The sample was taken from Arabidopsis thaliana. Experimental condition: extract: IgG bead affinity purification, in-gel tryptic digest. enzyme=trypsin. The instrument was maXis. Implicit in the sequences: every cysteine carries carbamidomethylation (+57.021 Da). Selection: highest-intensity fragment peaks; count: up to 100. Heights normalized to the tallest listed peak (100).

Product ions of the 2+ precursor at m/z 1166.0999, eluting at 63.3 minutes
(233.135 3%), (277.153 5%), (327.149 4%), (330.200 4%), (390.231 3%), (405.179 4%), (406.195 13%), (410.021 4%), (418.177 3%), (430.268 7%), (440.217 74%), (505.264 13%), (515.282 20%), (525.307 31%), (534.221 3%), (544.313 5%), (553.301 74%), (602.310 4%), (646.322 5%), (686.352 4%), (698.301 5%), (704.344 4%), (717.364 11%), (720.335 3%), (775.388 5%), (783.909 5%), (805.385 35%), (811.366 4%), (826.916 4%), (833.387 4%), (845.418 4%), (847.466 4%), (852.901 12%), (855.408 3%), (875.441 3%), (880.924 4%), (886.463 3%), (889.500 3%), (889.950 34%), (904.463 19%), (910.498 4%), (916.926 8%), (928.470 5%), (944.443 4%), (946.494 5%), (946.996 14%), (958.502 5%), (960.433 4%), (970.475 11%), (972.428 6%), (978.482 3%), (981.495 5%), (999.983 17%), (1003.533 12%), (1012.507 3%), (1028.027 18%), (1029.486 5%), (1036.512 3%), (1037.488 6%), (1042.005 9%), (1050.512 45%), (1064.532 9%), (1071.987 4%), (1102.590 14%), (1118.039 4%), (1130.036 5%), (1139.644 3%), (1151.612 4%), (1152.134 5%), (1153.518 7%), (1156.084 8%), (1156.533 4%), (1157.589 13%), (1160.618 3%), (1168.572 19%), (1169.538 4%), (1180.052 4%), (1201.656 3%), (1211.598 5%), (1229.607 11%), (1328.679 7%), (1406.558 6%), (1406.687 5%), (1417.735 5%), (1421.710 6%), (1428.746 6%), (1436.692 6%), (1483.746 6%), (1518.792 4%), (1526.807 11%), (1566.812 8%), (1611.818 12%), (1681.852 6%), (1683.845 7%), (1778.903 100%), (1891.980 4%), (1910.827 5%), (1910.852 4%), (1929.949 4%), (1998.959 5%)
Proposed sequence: YLYIPYTDTVVVVTCNPVSK (very high, 99%)
Precursor error: -0.7 ppm | Share of listed intensity explained: 52% | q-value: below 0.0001 | Residues whose order the peaks leave open: Y1-L2, V18-K20
Ions assigned:
ion	m/z
y4	430.268
y5	544.313
y6	704.344
y7	805.385
y8	904.463
y9	1003.533
y10	1102.590
y11	1201.656
y13	1417.735
y14	1518.792
y15	1681.852
y16	1778.903
y16²⁺	889.950
y17	1891.980
y17²⁺	946.494
y18²⁺	1028.027
b2	277.153
b3	440.217
b4	553.301
b8	1029.486
b10	1229.607
b11	1328.679
b13	1526.807
b17	1998.959
b10-H2O	1211.598
a4	525.307
precursor-NH3²⁺	1157.589